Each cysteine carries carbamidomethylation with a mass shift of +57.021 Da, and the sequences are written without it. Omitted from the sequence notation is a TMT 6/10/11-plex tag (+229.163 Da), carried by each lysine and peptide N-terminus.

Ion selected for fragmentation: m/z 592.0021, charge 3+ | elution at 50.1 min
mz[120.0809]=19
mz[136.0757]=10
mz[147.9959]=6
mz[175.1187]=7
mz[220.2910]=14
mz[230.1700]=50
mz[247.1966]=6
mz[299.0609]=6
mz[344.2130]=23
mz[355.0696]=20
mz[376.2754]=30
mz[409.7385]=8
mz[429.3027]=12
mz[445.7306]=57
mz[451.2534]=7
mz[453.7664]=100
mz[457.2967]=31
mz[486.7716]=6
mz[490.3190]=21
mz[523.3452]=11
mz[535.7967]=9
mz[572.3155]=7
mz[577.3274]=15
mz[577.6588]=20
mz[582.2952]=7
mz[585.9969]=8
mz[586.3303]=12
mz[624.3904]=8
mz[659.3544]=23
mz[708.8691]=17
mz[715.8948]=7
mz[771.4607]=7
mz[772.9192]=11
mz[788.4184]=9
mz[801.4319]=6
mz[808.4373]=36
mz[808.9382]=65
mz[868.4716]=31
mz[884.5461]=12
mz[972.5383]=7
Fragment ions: 230.17 is cleaved tag | 457.30 is b2 | 376.28 is y1 | 659.35 is y9++ | 344.21 is b1 | 120.08 is immonium F | 884.55 is y5 | 429.30 is a2 | 586.33 is precursor-NH3+++ | 523.35 is y2 | 586.00 is precursor-H2O+++ | 624.39 is y3 | 715.89 is y10++ | 771.46 is y4
Proposed peptides:
  NIPQADIFTFK with a sodium ion in place of a proton (+21.982 Da); the site is not settled 0.90
Source protein: WD40 repeat domain-containing protein (DQK91_09075, A0A6P1ZGB4)
Location: 166-176
Organism: Oceanidesulfovibrio marinus
Observed mass: 1772.984 Da

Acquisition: The sample is from Oceanidesulfovibrio marinus. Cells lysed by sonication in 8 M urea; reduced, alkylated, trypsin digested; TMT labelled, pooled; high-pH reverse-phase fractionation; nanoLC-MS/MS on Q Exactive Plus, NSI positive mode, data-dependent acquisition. The proteins were cleaved with trypsin. Fragmentation by HCD; spectra measured on Q Exactive Plus.